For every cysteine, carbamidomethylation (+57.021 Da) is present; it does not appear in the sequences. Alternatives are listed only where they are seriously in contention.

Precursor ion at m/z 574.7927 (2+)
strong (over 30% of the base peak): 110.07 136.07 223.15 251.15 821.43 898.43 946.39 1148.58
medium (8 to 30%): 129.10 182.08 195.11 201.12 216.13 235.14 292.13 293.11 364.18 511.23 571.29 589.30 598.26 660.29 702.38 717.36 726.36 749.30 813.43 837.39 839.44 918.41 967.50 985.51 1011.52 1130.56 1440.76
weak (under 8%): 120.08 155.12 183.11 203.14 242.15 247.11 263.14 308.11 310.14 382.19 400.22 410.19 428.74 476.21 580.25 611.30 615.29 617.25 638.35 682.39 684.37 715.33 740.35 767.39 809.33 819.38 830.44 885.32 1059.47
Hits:
  HLMESKLQY: almost certain, 99%
Modified residues: none
Formula: C51H81N13O15S
Precursor mass error: +1.1 ppm
Bond coverage: 8 of 8
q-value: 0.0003
Neutral mass: 1147.571 Da
Identified fragments:
immonium H	110.07
immonium Y	136.07
y1	182.08
internal SK	216.13
a2	223.15
internal LQ	242.15
b2	251.15
y2-H2O	292.13
y2-NH3	293.11
y2	310.14
b3-H2O	364.18
b3	382.19
internal MESK	476.21
b4	511.23
b5-H2O	580.25
b5	598.26
y5	638.35
b6	726.36
y6	767.39
b7-H2O	821.43
b7	839.44
y7	898.43
b8	967.50
y8	1011.52
p	1148.58

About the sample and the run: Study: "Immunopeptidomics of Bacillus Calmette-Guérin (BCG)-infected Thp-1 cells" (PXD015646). Recorded for this sample: organism: Homo sapiens infected with Mycobacterium bovis BCG; strain: THP-1; material: macrophage-like cells (PMA-differentiated); treatment: infection with BCG-GFP; extract: HLA class I-bound peptides (W6/32 immunoprecipitation); fraction: pooled odd HPLC fractions. The workflow contained no protease digestion step. Run on Orbitrap Fusion Lumos.